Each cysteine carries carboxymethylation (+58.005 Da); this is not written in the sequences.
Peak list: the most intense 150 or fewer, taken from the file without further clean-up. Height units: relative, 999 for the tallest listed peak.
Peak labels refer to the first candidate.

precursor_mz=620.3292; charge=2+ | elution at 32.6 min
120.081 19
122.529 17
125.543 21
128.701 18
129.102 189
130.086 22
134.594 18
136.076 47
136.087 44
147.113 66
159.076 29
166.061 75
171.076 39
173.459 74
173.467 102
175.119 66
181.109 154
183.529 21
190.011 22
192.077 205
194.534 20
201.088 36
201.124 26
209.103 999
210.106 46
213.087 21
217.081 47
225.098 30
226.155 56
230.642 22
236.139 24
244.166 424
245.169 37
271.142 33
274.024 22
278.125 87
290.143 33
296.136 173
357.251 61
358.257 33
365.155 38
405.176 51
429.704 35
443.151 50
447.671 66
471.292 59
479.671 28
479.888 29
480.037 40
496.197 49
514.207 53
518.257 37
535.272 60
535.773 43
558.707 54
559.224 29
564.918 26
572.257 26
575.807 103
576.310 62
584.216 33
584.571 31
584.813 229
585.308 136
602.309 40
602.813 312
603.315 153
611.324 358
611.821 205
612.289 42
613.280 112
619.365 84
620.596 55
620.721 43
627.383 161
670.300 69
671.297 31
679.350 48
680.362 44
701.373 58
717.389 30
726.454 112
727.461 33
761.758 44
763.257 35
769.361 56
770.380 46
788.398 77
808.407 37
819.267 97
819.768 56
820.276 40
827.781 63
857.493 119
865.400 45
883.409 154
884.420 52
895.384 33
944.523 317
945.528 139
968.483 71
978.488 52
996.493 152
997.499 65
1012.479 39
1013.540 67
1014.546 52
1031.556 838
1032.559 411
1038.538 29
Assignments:
129.10	y1-H2O
130.09	y1-NH3
147.11	y1
181.11	a2
209.10	b2
210.11	b2 iso1
225.10	internal-HS
226.16	y2-H2O
244.17	y2
245.17	y2 iso1
271.14	internal-GVN
278.13	b3-H2O
296.14	b3
357.25	y3
358.26	y3 iso1
365.16	b4-H2O
471.29	y4
496.20	b5-H2O
514.21	b5
575.81	y11-H2O^2
576.31	y11-H2O^2 iso1
584.81	y11^2
611.32	prec-H2O^2
611.82	prec-H2O^2 iso1
613.28	b6
627.38	y6
670.30	b7
726.45	y7
727.46	y7 iso1
769.36	b8
857.49	y8
865.40	b9-H2O
883.41	b9
884.42	b9 iso1
944.52	y9
945.53	y9 iso1
978.49	b10-H2O
996.49	b10
997.50	b10 iso1
1013.54	y10-H2O
1014.55	y10-H2O iso1
1031.56	y10
1032.56	y10 iso1
Putative IDs:
1. AHSSMVGVNLPK | 99%
Calculated mass: 1238.6441 Da; Precursor mass error: -0.2 ppm; Matched intensity: 66%; Bond coverage: 11 of 11; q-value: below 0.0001; Precursor neutral mass: 1238.644 Da; Order not shown by the fragments: none

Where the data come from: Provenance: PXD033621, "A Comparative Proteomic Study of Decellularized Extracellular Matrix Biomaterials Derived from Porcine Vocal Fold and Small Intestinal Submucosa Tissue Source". Source species: Sus scrofa. Sample conditions: material: vocal fold; treatment: native (not decellularized). The digesting enzyme was trypsin. The mass spectrometer was Orbitrap Fusion.